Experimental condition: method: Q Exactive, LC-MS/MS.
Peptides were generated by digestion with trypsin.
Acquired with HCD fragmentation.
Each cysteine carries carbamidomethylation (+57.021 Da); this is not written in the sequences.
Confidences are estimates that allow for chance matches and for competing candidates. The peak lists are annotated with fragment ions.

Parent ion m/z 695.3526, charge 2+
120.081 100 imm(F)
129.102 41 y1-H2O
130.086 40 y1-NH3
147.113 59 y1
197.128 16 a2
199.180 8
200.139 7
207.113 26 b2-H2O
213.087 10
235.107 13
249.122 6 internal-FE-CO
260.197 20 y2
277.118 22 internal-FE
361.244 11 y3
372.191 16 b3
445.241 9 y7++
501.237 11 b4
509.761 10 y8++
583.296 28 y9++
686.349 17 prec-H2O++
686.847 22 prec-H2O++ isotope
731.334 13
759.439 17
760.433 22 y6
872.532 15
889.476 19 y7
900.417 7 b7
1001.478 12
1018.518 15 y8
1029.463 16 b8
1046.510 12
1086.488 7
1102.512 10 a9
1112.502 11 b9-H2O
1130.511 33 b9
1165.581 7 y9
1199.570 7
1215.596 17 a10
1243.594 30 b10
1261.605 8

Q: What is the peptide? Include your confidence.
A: (-17.03)-QIFEENRETLK (very high, 99%)

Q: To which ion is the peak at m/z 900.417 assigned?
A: The peak at m/z 900.417 is the ion b7, which here means the first 7 residues (QIFEENR), charge 1+.

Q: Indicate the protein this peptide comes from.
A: Transmembrane protein 208 (TMEM208, Q9BTX3), residues 14 to 24.

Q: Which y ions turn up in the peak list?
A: y1, y2, y3, y6, y7, y8 and y9.